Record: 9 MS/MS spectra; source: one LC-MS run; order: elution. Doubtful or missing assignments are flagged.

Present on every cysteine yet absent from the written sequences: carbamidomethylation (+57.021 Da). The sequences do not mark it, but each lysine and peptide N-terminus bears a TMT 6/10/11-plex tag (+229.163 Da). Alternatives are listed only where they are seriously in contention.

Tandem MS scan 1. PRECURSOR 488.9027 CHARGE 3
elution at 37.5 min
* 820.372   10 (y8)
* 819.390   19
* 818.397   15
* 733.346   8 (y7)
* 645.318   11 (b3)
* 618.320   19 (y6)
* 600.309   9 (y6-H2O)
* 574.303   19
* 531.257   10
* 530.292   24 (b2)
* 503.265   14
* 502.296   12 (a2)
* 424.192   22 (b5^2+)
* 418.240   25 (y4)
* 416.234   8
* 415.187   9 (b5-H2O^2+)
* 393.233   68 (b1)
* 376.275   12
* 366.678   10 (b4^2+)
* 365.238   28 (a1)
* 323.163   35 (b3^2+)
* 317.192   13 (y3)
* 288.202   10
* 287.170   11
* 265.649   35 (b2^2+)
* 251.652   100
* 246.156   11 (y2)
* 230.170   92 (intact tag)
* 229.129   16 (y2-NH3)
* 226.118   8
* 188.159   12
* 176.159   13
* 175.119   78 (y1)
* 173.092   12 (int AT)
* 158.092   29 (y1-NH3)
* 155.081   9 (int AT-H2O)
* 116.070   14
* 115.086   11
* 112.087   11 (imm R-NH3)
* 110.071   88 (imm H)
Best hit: YHDSDEATAAR
Estimated probability: 99%
Bonds covered: 9 of 10
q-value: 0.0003
From protein: Deoxycytidylate deaminase (DCTD, P32321)
Measured neutral mass: 1463.686 Da
Order not shown by the fragments: E6-A7

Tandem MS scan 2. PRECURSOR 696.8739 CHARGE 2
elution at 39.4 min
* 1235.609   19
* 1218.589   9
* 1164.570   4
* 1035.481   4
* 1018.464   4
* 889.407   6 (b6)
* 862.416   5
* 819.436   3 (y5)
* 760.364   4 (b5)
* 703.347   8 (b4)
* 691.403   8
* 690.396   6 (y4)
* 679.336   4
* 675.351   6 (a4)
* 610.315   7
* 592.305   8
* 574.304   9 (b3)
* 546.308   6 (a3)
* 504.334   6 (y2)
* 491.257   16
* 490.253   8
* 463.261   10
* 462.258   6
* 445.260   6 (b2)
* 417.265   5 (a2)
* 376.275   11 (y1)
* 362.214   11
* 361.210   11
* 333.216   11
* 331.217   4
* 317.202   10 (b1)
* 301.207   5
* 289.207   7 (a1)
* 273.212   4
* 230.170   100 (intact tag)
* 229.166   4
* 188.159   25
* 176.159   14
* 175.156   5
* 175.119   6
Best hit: SQEEGEQK
Estimated probability: 99%
Bonds covered: 7 of 7
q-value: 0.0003
From protein: Thrombospondin type-1 domain-containing protein 4 (THSD4, Q6ZMP0)
Measured neutral mass: 1391.733 Da
Order not shown by the fragments: none

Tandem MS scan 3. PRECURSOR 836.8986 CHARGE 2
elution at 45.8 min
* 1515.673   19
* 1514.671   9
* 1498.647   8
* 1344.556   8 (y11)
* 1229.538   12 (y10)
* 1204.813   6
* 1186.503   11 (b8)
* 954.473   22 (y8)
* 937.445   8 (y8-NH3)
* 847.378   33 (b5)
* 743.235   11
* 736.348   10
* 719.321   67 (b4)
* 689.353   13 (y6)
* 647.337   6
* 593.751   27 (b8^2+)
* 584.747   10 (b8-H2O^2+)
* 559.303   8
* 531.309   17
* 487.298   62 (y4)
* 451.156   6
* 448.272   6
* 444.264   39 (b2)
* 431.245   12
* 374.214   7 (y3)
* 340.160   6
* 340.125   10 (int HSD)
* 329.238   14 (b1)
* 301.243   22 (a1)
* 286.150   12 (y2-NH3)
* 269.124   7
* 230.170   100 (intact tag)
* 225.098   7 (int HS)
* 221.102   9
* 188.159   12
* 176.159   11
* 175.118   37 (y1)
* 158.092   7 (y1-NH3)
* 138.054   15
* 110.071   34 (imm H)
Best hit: VDCDQHSDIAQR
Estimated probability: 99%
Bonds covered: 8 of 11
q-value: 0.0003
From protein: Endoplasmic reticulum resident protein 44 (ERP44, Q9BS26)
Measured neutral mass: 1671.783 Da
Order not shown by the fragments: C3-D4, S7-D8, A10-Q11

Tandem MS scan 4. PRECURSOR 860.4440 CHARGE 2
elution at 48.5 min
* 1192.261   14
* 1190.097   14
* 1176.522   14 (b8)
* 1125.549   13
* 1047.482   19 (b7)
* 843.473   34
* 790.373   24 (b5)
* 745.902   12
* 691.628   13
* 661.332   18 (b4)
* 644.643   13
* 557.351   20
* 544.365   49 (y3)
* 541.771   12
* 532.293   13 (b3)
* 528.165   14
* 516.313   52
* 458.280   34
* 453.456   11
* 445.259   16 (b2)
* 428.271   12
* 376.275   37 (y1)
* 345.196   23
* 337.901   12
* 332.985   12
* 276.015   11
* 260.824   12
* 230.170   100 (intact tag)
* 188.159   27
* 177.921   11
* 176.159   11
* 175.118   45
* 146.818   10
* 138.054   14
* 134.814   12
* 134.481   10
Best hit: SQSEEQEEPAK
Estimated probability: 99%
Bonds covered: 7 of 10
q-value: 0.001
From protein: Calcium-independent phospholipase A2-gamma (PNPLA8, Q9NP80)
Measured neutral mass: 1718.873 Da
Order not shown by the fragments: S1-Q2, Q6-E7, P9-A10

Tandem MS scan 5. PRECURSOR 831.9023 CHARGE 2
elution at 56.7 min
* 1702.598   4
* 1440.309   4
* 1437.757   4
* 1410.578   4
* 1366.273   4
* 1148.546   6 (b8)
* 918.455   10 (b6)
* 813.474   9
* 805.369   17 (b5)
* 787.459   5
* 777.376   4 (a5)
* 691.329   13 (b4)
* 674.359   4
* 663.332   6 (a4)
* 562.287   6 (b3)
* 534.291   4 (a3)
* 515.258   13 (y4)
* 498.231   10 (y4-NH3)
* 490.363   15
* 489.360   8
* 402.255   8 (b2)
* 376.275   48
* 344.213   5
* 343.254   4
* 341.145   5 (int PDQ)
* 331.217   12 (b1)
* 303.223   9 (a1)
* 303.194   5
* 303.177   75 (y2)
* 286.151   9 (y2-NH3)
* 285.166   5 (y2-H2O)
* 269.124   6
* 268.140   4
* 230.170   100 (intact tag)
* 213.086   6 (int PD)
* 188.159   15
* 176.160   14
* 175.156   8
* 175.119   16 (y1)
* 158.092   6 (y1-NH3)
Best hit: TACENLTEPDQR
Estimated probability: 99%
Bonds covered: 9 of 11
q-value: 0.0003
From protein: DNA topoisomerase 3-alpha (TOP3A, Q13472)
Measured neutral mass: 1661.790 Da
Order not shown by the fragments: T7-E8, P9-D10

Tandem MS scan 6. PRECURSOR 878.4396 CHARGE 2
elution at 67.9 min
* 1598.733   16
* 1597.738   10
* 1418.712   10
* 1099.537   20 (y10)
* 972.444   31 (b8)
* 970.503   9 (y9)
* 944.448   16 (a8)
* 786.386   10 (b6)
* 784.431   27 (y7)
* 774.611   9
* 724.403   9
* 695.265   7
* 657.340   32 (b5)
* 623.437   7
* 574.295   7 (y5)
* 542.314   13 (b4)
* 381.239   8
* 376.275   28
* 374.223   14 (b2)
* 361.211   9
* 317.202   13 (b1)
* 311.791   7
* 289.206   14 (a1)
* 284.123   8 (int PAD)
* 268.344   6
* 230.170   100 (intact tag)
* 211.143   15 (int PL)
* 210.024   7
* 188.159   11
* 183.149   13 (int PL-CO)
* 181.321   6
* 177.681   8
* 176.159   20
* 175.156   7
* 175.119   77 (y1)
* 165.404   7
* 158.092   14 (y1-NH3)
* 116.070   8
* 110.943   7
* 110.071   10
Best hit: SGPADEGEPLVNADR
Estimated probability: 99%
Bonds covered: 8 of 14
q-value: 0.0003
From protein: Contactin-associated protein-like 3 (CNTNAP3, Q9BZ76)
Measured neutral mass: 1754.865 Da
Order not shown by the fragments: P3-A4, G7-E8, P9-L10, V11-D14

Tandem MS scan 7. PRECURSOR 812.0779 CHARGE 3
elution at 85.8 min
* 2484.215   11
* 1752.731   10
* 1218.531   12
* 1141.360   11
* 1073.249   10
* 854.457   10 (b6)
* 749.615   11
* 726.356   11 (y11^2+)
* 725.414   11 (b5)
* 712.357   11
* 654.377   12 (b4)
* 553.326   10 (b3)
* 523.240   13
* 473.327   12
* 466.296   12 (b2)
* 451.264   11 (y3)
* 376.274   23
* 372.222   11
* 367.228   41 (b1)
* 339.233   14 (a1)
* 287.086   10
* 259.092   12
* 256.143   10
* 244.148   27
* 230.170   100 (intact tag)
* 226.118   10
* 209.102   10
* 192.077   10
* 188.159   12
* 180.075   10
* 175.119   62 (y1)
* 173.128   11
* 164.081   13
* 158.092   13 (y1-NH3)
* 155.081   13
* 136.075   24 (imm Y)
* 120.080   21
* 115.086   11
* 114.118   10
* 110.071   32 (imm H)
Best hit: HVSTAEETVQEEEREIYR
Estimated probability: 90%
Bonds covered: 9 of 17
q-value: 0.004
From protein: Sentrin-specific protease 1 (SENP1, Q9P0U3)
Measured neutral mass: 2433.212 Da
Order not shown by the fragments: T8-E15, I16-Y17

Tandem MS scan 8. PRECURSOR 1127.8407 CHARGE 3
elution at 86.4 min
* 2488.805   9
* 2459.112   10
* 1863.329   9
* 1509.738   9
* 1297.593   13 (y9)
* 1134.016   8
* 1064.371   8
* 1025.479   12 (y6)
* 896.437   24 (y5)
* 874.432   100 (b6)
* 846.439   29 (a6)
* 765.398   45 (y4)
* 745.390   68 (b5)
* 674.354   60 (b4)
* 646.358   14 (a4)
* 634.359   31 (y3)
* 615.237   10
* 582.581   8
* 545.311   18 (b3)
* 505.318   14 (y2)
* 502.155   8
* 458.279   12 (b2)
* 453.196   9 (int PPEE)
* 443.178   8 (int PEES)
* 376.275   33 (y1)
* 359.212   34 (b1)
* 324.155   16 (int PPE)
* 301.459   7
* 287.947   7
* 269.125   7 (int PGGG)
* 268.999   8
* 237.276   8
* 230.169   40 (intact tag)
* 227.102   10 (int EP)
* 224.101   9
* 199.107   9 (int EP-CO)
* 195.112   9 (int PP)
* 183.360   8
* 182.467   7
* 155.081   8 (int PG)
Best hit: EVSEAEPGGGSSGDSGPPEESGQEMMEEK
Estimated probability: 90%
Bonds covered: 13 of 28
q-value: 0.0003
From protein: Eukaryotic peptide chain release factor GTP-binding subunit ERF3B (GSPT2, Q8IYD1)
Measured neutral mass: 3380.500 Da
Order not shown by the fragments: P7-E20, S21-Q23

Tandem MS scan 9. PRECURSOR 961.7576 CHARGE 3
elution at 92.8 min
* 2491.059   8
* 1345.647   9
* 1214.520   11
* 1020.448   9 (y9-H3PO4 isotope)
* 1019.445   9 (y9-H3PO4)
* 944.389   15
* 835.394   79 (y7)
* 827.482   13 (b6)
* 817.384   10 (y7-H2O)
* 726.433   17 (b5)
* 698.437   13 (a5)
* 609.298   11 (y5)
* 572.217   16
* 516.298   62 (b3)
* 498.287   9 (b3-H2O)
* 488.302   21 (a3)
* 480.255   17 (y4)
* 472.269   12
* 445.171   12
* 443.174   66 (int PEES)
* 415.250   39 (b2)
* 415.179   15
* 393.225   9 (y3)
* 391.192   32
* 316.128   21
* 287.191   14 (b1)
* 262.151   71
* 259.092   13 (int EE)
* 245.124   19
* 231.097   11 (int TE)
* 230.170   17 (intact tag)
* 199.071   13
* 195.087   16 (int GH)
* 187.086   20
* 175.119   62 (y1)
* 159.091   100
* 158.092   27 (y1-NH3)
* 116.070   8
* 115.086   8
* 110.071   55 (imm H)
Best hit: GQTPLTEGSEDLDGHS[Phospho]DPEESFAR
Estimated probability: 70%
Other possibilities: GQTPLTEGS[Phospho]EDLDGHSDPEESFAR, probability 20%
From protein: Reticulophagy regulator 3 (RETREG3, Q86VR2)
Measured neutral mass: 2882.251 Da

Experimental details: This one is from Homo sapiens. Conditions of this sample: strain: KKU-100; material: biliary tract cancer cells; extract: whole proteome. Protease: trypsin. The mass spectrometer used for acquisition was Q Exactive.